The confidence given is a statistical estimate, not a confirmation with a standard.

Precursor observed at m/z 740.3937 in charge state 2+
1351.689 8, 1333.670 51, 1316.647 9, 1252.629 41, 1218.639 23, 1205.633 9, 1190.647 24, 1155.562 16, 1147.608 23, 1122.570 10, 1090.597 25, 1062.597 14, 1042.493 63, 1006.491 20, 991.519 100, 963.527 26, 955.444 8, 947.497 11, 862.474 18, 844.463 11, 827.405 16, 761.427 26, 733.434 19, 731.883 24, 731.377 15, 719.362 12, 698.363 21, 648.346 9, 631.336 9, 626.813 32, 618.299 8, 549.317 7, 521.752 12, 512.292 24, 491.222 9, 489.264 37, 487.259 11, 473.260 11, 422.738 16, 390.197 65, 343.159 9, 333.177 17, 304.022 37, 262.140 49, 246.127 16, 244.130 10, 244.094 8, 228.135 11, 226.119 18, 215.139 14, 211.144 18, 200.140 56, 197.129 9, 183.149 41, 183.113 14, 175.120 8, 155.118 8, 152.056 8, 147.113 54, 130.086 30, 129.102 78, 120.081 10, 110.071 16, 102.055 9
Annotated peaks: 147.11 -> y1; 262.14 -> y2; 333.18 -> y3; 390.20 -> y4; 489.26 -> y5; 618.30 -> y6; 719.36 -> y7; 648.35 -> b6; 761.43 -> b7; 862.47 -> b8; 991.52 -> b9; 1090.60 -> b10; 1147.61 -> b11; 1218.64 -> b12; 1333.67 -> b13; 129.10 -> y1-H2O; 130.09 -> y1-NH3; 244.13 -> y2-H2O; 487.26 -> b4-NH3; 844.46 -> b8-H2O; 422.74 -> b8-H2O 2+; 1316.65 -> b13-NH3; 733.43 -> a7; 963.53 -> a9; 1062.60 -> a10; 1190.65 -> a12; 731.38 -> precursor-H2O 2+; 731.88 -> precursor-NH3 2+; 197.13 -> internal-IT-H2O; 215.14 -> internal-IT; 228.14 -> internal-VGA; 244.09 -> internal-GAD; 343.16 -> internal-VGAD; 102.06 -> immonium E
Candidate sequences:
- RLYASGITEVGADK (confidence 99%)
Mods: none | Monoisotopic mass: 1478.7729 Da | Mass error: -0.0 ppm | Explained intensity: 60% | Cleavages seen: 8 of 13 | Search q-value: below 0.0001 | Protein: Polyphosphate kinase (ppk, A0AAI8MNP2) | Protein positions: 61-74 | Taxon: Helicobacter cinaedi | Order not fixed by the main ion series: R1-G6

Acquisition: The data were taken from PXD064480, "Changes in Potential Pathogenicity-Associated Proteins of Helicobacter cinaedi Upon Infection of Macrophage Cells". In terms of species, the sample is from Helicobacter cinaedi CCUG 18818 = ATCC BAA-847. Recorded for this sample: strain: ATCC BAA-847. Peptides were generated by digestion with trypsin. Measured on Q Exactive HF.